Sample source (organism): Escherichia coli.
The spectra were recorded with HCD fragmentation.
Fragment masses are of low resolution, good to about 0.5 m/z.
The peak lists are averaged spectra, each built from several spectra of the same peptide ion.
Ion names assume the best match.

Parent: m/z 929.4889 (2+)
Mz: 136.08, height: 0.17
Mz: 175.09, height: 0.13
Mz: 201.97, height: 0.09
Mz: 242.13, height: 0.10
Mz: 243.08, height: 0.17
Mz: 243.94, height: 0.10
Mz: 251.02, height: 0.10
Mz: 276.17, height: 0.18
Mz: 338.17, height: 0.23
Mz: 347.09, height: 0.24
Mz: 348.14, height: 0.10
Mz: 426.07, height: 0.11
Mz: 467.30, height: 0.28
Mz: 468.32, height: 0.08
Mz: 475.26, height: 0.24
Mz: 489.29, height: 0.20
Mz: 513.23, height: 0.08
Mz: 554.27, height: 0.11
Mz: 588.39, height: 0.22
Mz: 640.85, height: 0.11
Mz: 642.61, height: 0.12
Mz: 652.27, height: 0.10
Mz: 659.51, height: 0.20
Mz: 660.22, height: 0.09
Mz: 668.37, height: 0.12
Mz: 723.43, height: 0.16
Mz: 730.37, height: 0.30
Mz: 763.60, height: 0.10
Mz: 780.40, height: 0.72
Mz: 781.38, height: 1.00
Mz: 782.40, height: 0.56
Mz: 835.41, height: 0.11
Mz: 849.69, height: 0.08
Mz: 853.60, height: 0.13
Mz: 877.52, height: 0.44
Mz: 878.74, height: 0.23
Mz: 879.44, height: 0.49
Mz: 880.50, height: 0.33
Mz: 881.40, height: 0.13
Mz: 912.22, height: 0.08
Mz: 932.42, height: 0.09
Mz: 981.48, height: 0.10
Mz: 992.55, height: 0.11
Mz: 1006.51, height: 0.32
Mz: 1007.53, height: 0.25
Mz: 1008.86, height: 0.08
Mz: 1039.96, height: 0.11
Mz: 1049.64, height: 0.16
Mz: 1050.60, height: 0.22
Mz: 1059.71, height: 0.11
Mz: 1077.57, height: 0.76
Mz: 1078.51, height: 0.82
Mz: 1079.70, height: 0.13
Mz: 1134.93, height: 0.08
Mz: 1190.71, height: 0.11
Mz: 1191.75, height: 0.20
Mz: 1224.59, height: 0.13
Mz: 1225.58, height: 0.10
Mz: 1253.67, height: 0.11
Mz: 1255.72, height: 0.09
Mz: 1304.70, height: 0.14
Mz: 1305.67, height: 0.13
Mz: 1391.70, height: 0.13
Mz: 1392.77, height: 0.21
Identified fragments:
b7+	781.38
y10+	1077.57
b7+ M+1	782.40
y8+	877.52
y9+	1006.51
y7+	730.37
b4+	467.30
y9+ M+1	1007.53
y4+	475.26
y3+	347.09
b3+	338.17
y5+	588.39
y6+	659.51
y2+	276.17
y12+	1304.70
y1+	175.09
y12+ M+1	1305.67
y13+	1391.70
b6+	668.37
b8-NH3+	835.41
b5+	554.27
b12-NH3+	1253.67
y11+	1190.71
b9+	981.48
b4+ M+1	468.32
Ranking:
  Q[Gln->pyro-Glu]LLESNIAEFAALQATR (confidence 99%)
Molecular formula: C82H132N22O27
Matched intensity: 49%
Bond coverage: 14 of 16
Protein: Uxu operon transcriptional regulator (uxuR, P39161)
Location: 103-119
Taxon: Escherichia coli
Stretches of unproven order: Q1-L3